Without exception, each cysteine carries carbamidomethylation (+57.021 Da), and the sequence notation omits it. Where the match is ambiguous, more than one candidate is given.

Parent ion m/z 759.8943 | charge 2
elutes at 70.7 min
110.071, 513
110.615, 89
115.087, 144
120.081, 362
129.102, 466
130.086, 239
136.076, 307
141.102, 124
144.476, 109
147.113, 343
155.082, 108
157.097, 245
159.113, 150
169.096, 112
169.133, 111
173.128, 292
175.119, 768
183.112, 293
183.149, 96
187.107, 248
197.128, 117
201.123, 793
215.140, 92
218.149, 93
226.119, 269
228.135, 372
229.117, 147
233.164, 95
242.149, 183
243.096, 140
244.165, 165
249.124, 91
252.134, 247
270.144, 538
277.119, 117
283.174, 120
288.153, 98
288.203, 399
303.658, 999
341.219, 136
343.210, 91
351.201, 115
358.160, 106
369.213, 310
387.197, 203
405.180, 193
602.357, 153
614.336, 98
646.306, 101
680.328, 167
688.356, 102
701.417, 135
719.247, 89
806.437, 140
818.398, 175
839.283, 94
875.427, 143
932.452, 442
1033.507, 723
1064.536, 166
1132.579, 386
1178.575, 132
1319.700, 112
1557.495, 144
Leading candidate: VTSVVTGFNNLPDR
ID confidence: high, 99%
Modifications: none | Precursor error: -6.4 ppm | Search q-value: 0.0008 | Protein: N-acetyllactosaminide beta-1,3-N-acetylglucosaminyltransferase 2 (B3GNT2, Q9NY97) | Residues: 102-115 | Observed mass: 1517.774 Da
Assigned peaks:
201.123 → b_2
175.119 → y_1
1033.507 → y_9
270.144 → b_3-H2O
932.452 → y_8
1132.579 → b_11
120.081 → F immonium
369.213 → b_4-H2O
183.112 → b_2-H2O
173.128 → a_2
387.197 → y_3
875.427 → y_7
614.336 → y_5
288.153 → b_3

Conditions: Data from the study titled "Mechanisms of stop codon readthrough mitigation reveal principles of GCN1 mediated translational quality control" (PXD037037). Species listed for the study: Caenorhabditis elegans and Homo sapiens. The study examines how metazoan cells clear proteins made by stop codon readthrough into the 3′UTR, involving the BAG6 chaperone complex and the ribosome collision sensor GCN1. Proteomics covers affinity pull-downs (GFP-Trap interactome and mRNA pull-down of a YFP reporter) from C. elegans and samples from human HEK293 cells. The peptides result from digestion with trypsin. MS/MS on Q Exactive HF, fragmentation by HCD.